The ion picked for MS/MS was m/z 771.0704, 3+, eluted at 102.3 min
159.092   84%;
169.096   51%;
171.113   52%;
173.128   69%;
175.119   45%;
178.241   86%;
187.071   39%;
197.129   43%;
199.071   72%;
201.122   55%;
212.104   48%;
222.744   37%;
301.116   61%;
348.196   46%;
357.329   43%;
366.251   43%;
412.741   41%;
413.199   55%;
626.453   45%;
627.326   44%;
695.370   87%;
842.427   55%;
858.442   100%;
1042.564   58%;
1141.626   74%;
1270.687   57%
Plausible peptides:
- WAGLSIGQDIEVALYSFDKAK - fairly high
Modifications: none | Intensity explained: 52% | Cleavages seen: 6 of 20 | Precursor neutral mass: 2310.189 Da | Stretches of unproven order: W1-I6, G7-I10, A13-L14, S16-K21
Identified fragments:
159.092   84% W immonium;
169.096   51% ?;
171.113   52% GL internal;
173.128   69% ?;
175.119   45% ?;
178.241   86% ?;
187.071   39% ?;
197.129   43% ?;
199.071   72% ?;
201.122   55% y2-NH3+;
212.104   48% ?;
222.744   37% ?;
301.116   61% GQD internal;
348.196   46% y6++;
357.329   43% ?;
366.251   43% ?;
412.741   41% ?;
413.199   55% ?;
626.453   45% ?;
627.326   44% y11-NH3++;
695.370   87% y6+;
842.427   55% y15++;
858.442   100% y7+;
1042.564   58% y9+;
1141.626   74% y10+;
1270.687   57% y11+

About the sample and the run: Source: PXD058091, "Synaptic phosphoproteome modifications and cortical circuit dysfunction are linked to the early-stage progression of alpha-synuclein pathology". The sample analysed here came from Mus musculus. Conditions of this sample: strain: C57; material: sensorimotor cortex homogenate; treatment: alpha-synuclein preformed fibrils; time: 3 months post-injection; extract: phosphopeptide enrichment (PolyMAC). The protease here was trypsin. Precursors were fragmented using HCD; instrument: Orbitrap Fusion Lumos.